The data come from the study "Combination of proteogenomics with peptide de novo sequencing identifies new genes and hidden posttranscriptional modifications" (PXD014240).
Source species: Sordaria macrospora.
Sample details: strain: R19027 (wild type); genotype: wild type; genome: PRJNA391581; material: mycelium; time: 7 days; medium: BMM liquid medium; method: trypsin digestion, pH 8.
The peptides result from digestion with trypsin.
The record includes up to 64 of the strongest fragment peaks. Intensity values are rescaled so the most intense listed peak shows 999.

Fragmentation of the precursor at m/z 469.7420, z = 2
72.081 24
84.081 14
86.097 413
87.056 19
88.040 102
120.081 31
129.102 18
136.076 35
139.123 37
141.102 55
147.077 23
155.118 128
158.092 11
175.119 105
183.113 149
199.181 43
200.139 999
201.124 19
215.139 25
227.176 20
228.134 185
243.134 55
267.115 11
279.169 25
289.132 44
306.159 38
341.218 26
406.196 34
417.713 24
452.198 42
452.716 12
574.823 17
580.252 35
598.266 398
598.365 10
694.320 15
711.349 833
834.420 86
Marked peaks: [(175.119, "y1 +R"), (306.159, "y2 +M"), (598.266, "y4 +EY"), (711.349, "y5 +I"), (228.134, "b2 +NI"), (341.218, "b3 +I"), (158.092, "y1-NH3"), (289.132, "y2-NH3"), (452.198, "y3-NH3"), (580.252, "y4-H2O"), (694.320, "y5-NH3"), (87.056, "a1"), (200.139, "a2"), (199.181, "internal II-CO"), (215.139, "internal IE-CO"), (227.176, "internal II"), (243.134, "internal IE"), (406.196, "internal IEY"), (86.097, "L/I immonium"), (136.076, "Y immonium")]
Candidates, best first:
  NIIEYMR (probable, 90%)
Elemental formula: C41H67N11O12S
Mass error: +0.3 ppm
Bond coverage: 4 of 6
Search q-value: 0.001
Organism: Sordaria macrospora
Residues the ladder does not order: N1-I2, E4-Y5